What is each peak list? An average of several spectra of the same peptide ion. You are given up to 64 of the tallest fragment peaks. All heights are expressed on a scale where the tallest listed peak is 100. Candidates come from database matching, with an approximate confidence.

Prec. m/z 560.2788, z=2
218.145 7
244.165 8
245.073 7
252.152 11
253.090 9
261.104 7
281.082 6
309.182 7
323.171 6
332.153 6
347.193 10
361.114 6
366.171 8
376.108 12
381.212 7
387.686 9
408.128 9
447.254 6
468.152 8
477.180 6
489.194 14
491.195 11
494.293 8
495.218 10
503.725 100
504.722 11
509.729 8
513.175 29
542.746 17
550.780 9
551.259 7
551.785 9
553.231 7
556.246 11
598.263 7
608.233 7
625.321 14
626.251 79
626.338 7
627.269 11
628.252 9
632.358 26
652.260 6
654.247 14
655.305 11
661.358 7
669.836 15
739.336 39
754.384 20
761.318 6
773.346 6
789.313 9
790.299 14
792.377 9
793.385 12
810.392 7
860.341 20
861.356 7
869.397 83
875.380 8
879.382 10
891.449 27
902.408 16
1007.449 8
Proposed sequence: LHDEMLYAK, confident, 99%
Molecular formula: C50H78N12O15S | Intensity explained: 53% | Residues the ladder does not order: A8-K9
Matched peaks: 218.145 -> y(2), 245.073 -> internal DE, 253.090 -> internal HD, 366.171 -> b(3), 376.108 -> internal DEM, 381.212 -> y(3), 489.194 -> internal DEML, 494.293 -> y(4), 495.218 -> b(4), 503.725 -> y(8)++, 513.175 -> internal HDEM, 551.259 -> parent-H2O++, 551.785 -> parent-NH3++, 598.263 -> a(5), 608.233 -> b(5)-H2O, 625.321 -> y(5), 626.251 -> b(5), 739.336 -> b(6), 754.384 -> y(6), 869.397 -> y(7), 902.408 -> b(7)

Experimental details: The origin of the sample is Zea mays. Peptide fragmentation: CID.